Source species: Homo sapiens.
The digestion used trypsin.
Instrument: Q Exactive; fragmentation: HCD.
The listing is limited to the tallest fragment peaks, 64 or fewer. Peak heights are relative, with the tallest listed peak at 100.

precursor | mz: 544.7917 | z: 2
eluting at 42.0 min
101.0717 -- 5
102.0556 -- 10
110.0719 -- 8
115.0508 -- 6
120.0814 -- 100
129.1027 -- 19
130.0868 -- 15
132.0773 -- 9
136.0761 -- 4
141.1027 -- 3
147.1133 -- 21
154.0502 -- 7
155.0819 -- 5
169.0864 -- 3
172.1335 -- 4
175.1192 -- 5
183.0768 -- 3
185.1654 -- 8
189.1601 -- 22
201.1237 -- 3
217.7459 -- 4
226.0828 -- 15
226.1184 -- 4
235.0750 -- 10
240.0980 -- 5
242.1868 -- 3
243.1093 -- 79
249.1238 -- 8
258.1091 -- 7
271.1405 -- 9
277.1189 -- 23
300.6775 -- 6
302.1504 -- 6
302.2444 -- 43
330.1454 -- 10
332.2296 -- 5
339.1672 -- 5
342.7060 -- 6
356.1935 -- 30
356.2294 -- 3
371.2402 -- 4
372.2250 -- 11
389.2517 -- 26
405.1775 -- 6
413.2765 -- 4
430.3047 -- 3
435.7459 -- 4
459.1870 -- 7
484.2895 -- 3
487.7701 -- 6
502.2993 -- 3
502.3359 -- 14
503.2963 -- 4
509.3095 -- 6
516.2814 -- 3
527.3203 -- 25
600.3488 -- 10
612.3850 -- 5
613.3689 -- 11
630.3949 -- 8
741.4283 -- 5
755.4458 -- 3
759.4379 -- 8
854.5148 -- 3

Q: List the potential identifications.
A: {"(-17.03)-QAFEQIK(+114.04)K": 0.99}

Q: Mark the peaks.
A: 101.0717: immonium Q, 102.0556: immonium E, 120.0814: immonium F, 129.1027: y_1-H2O, 130.0868: y_1-NH3, 147.1133: y_1, 155.0819: a_2, 183.0768: b_2, 302.1504: a_3, 330.1454: b_3, 371.2402: y_2-H2O, 372.2250: y_2-NH3, 389.2517: y_2, 405.1775: int(FEQ), 459.1870: b_4, 484.2895: int(QIK(+114.04)), 502.3359: y_3, 612.3850: y_4-H2O, 613.3689: y_4-NH3, 630.3949: y_4, 741.4283: y_5-H2O, 759.4379: y_5

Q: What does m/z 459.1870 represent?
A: Identity of m/z 459.1870: b_4 - the first 4 residues (QAFE), charge 1+.

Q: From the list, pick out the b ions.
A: b2, b3 and b4.

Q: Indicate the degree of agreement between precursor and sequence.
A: The theoretical value, m/z 544.7904, yields a relative error of +2.4 ppm.

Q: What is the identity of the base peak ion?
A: The ion immonium F gives the peak at m/z 120.0814; it corresponds to the immonium ion of phenylalanine.